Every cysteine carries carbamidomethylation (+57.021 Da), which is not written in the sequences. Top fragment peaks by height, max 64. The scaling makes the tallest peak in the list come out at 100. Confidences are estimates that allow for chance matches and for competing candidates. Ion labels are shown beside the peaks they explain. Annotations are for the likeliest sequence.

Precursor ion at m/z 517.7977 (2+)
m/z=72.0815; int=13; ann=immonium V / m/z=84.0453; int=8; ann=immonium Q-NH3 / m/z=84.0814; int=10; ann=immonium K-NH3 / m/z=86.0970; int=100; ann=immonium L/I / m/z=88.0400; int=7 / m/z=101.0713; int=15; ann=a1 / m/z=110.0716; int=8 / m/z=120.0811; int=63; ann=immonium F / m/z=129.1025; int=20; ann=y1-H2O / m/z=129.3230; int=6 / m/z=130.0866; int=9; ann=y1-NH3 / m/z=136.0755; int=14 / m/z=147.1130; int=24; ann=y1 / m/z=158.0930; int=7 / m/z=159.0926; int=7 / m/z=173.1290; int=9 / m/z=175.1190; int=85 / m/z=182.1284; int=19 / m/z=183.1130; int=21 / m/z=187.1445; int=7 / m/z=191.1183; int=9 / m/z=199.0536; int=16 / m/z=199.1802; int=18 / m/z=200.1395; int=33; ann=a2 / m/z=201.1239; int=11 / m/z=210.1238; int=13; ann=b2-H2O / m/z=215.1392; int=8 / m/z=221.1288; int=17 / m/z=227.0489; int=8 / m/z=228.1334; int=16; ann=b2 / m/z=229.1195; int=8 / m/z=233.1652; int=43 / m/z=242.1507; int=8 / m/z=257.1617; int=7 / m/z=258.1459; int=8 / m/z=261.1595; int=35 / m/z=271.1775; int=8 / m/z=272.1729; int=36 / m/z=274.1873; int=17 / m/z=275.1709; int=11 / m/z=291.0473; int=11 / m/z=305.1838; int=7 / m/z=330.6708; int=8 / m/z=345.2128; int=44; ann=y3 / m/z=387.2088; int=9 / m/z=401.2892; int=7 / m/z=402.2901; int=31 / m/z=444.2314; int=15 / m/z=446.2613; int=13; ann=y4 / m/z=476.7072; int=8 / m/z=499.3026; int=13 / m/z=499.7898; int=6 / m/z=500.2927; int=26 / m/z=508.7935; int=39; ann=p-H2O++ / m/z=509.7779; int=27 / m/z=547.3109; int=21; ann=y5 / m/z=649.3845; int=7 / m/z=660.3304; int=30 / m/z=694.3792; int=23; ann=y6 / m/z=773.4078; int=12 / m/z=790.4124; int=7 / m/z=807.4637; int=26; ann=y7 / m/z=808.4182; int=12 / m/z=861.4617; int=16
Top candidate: QVLFTTPTK
Confidence in the match: very strong, 99%
Mods: none
Formula: C48H79N11O14
Calculated monoisotopic mass: 1033.5808 Da
Explained intensity: 41%
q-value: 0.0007
Precursor neutral mass: 1033.581 Da
Order taken from the database: Q1-V2, P7-T8

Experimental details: Source organism: Psylliodes chrysocephalus. Sample details: material: whole body, adult females (pool of 4). Digested with trypsin. Instrument: Q Exactive, HCD.